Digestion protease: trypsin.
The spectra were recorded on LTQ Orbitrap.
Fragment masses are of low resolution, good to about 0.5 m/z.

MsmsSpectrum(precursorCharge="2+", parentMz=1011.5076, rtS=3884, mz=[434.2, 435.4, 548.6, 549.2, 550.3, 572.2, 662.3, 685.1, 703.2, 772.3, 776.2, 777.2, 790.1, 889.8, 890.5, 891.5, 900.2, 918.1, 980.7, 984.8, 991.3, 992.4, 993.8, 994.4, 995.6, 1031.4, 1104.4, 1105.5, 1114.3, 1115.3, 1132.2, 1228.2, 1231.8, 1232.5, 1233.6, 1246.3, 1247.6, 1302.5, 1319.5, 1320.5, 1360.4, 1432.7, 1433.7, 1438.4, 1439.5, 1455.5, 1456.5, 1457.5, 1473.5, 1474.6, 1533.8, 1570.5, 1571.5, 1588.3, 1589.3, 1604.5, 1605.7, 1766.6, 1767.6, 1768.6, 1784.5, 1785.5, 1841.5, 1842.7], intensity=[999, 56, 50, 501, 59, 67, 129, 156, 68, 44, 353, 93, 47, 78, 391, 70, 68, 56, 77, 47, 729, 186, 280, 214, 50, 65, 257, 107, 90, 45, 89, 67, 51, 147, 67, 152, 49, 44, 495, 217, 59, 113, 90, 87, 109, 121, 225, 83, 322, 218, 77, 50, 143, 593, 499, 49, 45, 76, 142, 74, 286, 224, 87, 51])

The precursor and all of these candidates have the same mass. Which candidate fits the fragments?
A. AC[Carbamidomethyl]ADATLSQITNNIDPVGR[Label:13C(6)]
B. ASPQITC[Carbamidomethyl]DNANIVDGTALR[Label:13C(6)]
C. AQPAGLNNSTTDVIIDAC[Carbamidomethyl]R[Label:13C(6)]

A, namely AC[Carbamidomethyl]ADATLSQITNNIDPVGR[Label:13C(6)].

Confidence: 99%
Ions assigned: 434.2 y4, 549.2 y5, 662.3 y6, 776.2 y7, 890.5 y8, 991.3 y9, 1104.4 y10, 1232.5 y11, 1319.5 y12, 1432.7 y13, 1533.8 y14, 1604.5 y15, 703.2 b7, 790.1 b8, 918.1 b9, 1031.4 b10, 1132.2 b11, 1246.3 b12, 1360.4 b13, 1473.5 b14, 1588.3 b15, 1841.5 b18, 1302.5 y12-NH3, 685.1 b7-H2O, 772.3 b8-H2O, 900.2 b9-H2O, 1114.3 b11-H2O, 1228.2 b12-H2O, 1455.5 b14-H2O, 1456.5 b14-NH3, 1570.5 b15-H2O, 1571.5 b15-NH3, 1766.6 b17-H2O, 1767.6 b17-NH3, 435.4 y4 M+1, 550.3 y5 M+1, 777.2 y7 M+1, 891.5 y8 M+1, 992.4 y9 M+1, 1105.5 y10 M+1, 1233.6 y11 M+1, 1320.5 y12 M+1, 1433.7 y13 M+1, 1457.5 b14-NH3 M+1, 1474.6 b14 M+1, 1589.3 b15 M+1, 1605.7 y15 M+1, 1768.6 b17-NH3 M+1, 1842.7 b18 M+1